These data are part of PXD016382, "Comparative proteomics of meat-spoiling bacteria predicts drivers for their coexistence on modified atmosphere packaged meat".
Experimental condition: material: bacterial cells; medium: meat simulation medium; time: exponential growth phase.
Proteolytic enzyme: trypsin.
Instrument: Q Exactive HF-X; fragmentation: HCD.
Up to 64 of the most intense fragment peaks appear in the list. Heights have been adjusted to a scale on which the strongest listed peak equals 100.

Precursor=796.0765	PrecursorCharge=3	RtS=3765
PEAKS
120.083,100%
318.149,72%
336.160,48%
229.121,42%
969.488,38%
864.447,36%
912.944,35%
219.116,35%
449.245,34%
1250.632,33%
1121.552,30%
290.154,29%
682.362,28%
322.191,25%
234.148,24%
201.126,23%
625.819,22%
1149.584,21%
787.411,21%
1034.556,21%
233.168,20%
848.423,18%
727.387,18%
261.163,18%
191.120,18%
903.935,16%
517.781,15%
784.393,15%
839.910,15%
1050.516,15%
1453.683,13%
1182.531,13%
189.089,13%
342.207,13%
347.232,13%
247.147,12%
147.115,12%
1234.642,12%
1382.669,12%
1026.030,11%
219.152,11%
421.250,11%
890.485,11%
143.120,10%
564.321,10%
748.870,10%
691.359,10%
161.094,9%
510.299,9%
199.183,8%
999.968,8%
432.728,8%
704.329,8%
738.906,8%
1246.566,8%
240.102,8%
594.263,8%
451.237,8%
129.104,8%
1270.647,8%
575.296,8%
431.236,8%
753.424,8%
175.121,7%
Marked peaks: 147.115 = y_1, 234.148 = y_2, 347.232 = y_3, 510.299 = y_4, 753.424 = y_7, 890.485 = y_8, 1050.516 = y_9, 1121.552 = y_10, 1234.642 = y_11, 691.359 = y_12++, 748.870 = y_13++, 784.393 = y_14++, 848.423 = y_15++, 912.944 = y_16++, 969.488 = y_17++, 1026.030 = y_18++, 189.089 = b_2, 336.160 = b_3, 449.245 = b_4, 129.104 = y_1-H2O, 839.910 = y_15-NH3++, 903.935 = y_16-H2O++, 318.149 = b_3-H2O, 431.236 = b_4-H2O, 161.094 = a_2, 421.250 = a_4, 201.126 = int(LS), 233.168 = int(FL-CO), 261.163 = int(FL), 120.083 = Imm-F
Top candidate: STFLIEQADFIAC[Carbamidomethyl]HTAAYLSK
Match confidence: confident
Elemental formula: C108H164N26O33S; Monoisotopic mass: 2385.1675 Da; Precursor mass error: +16.8 ppm; Explained intensity: 54%; Bonds covered: 17 of 20; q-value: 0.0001; Species: Carnobacterium maltaromaticum; Precursor neutral mass: 2385.208 Da
Looks chimeric with: DLLTDGIHYLEFR [z=2] - 175.121 = y_1, 229.121 = b_2, 322.191 = y_2, 342.207 = b_3, 451.237 = y_3, 564.321 = y_4, 727.387 = y_5, 864.447 = y_6, 1034.556 = y_8, 1149.584 = y_9, 1250.632 = y_10, 1270.647 = b_11